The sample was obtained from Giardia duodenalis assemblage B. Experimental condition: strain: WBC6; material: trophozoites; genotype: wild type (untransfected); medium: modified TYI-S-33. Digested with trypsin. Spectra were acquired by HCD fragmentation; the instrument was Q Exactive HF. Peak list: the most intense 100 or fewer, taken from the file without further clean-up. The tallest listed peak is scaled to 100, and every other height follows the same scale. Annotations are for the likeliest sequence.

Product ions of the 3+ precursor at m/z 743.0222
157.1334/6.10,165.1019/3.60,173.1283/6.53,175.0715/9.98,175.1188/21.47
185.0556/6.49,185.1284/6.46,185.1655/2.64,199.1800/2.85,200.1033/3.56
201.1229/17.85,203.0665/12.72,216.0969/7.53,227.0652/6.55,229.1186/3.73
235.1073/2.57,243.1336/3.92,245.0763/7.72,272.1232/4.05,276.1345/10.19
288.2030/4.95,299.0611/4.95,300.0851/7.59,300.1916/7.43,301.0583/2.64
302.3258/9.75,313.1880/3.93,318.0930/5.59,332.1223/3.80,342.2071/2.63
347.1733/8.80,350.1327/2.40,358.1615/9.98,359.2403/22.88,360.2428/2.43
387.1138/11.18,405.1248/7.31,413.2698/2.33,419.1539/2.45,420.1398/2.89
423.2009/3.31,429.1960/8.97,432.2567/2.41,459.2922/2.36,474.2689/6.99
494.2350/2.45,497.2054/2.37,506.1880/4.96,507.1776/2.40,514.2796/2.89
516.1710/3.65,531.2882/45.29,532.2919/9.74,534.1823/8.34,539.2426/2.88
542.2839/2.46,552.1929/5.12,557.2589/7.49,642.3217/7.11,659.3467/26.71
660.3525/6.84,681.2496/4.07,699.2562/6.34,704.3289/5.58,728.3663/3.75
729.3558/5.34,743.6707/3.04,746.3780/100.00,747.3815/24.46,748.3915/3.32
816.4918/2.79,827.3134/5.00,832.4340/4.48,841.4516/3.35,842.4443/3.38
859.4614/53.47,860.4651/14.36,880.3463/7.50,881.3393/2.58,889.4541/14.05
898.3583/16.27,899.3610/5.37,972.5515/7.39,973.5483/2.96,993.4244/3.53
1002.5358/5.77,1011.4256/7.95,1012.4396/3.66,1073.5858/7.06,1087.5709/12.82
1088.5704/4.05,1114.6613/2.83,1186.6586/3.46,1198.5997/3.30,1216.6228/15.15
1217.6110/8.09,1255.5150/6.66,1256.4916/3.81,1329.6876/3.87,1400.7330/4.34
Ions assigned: 175.12 (y1), 288.20 (y2), 359.24 (y3), 474.27 (y4), 531.29 (y5), 659.35 (y6), 746.38 (y7), 859.46 (y8), 972.55 (y9), 1087.57 (y10), 1216.62 (y11), 1329.69 (y12), 1400.73 (y13), 203.07 (b2), 318.09 (b3), 405.12 (b4), 552.19 (b5), 699.26 (b6), 827.31 (b7), 898.36 (b8), 1255.52 (b11), 642.32 (y6-NH3), 728.37 (y7-H2O), 729.36 (y7-NH3), 841.45 (y8-H2O), 842.44 (y8-NH3), 1198.60 (y11-H2O), 185.06 (b2-H2O), 300.09 (b3-H2O), 387.11 (b4-H2O), 534.18 (b5-H2O), 681.25 (b6-H2O), 880.35 (b8-H2O), 993.42 (b9-H2O), 175.07 (a2), 157.13 (int. AI-CO), 185.13 (int. AI), 200.10 (int. QA), 216.10 (int. SQ), 227.07 (int. ED-H2O), 229.12 (int. DI), 235.11 (int. SF), 243.13 (int. IE), 245.08 (int. ED), 276.13 (int. FQ), 313.19 (int. QAI), 332.12 (int. DSF-H2O), 347.17 (int. FQA), 350.13 (int. DSF), 358.16 (int. IED), 423.20 (int. FFQ), 429.20 (int. AIED), 497.21 (int. DSFF), 360.24 (y3 iso1), 532.29 (y5 iso1), 660.35 (y6 iso1), 747.38 (y7 iso1), 748.39 (y7 iso2), 860.47 (y8 iso1), 899.36 (b8 iso1), 973.55 (y9 iso1), 1088.57 (y10 iso1)
ID: DSDSFFQAIEDILSQGDAIR
Match probability: 0.99
Molecular formula: C96H147N25O36
Calculated monoisotopic mass: 2226.0441 Da
Explained intensity: 78%
Cleavages seen: 18 of 19
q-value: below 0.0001
Observed mass: 2226.045 Da
Residues the ladder does not order: D1-S2
Probably mixed in: TVVIALGGNAMLQAK (2+), giving 201.12 (b2), 300.19 (b3), 459.29 (y4), 832.43 (y8), 889.45 (y9), 1002.54 (y10), 1186.66 (y12)